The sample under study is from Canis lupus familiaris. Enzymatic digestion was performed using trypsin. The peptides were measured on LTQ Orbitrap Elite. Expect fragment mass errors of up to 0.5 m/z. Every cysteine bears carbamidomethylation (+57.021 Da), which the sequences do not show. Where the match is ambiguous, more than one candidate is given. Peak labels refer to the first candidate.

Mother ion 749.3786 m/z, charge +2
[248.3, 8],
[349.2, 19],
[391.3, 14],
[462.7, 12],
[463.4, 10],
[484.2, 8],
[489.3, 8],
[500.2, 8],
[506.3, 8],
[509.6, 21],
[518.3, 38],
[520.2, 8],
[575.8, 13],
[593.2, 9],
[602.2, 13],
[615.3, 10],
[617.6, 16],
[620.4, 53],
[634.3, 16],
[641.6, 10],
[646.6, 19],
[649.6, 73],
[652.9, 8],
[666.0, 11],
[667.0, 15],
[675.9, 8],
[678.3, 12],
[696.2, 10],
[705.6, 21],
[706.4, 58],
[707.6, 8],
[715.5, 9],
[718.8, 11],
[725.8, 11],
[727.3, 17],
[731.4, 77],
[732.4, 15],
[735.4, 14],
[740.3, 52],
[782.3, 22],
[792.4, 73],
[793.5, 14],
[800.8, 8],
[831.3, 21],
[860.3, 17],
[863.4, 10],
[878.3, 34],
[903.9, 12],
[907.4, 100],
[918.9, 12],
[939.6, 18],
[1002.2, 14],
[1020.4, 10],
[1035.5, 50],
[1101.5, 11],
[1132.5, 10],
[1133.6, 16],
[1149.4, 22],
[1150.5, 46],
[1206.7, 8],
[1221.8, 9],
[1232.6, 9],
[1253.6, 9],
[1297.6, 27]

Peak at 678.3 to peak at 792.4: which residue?
The step is 114.1; asparagine (N) has residue mass 114.0 and matches it.

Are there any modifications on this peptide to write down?
Negative.

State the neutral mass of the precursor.
1496.743 Da; that is (m/z − 1.00728) times 2.

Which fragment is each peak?
mz,ion
391.3,y3 +MLK
520.2,y4 +E
678.3,y6 +SA
792.4,y7 +N
1206.7,y11
593.2,b6
706.4,b7 +L
907.4,b9 +NS
518.3,b5-H2O
740.3,prec-H2O²⁺
793.5,y7 M+1

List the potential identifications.
AGYLMGLNSAEMLK
Chance of being right: 98%

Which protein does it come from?
Myosin-13 (MYH13, Q076A3), residues 386 to 399 (shared; other genes: 1).

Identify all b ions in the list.
b6, b7 and b9.